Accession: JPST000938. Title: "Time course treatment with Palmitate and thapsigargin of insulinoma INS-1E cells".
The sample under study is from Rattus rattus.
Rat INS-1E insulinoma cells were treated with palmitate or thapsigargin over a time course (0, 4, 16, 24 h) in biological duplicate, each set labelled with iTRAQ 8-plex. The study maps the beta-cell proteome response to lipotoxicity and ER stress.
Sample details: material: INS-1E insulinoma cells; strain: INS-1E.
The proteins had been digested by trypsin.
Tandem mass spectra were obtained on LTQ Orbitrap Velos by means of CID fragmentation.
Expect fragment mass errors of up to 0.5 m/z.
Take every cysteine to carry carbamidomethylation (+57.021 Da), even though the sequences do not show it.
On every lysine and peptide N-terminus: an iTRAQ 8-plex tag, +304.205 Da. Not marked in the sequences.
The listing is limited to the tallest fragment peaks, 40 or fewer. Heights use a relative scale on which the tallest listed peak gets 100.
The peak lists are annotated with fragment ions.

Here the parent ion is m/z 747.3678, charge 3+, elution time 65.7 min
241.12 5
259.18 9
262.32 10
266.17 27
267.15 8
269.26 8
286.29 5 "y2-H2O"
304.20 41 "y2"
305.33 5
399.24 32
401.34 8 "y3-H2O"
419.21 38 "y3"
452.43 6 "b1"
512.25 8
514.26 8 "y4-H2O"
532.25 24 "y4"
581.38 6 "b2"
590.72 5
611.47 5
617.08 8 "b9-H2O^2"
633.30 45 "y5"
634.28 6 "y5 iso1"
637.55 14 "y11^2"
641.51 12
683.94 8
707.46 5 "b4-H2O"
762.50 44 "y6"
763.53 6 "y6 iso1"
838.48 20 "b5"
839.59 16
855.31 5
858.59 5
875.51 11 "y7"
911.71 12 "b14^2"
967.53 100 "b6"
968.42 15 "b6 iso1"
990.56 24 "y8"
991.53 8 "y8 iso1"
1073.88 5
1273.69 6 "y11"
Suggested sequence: M[+15.9949]ESGIEPSVDLETLDER (99%)
PTMs: oxidation on M1; Formula: C86[13C]7H154N23[15N]O37S; Error: -0.8 ppm; Share of listed intensity explained: 73%; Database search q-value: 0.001; Protein match: BWK-1 (Gid8, A0A8I6AEK9); Residues: 51-67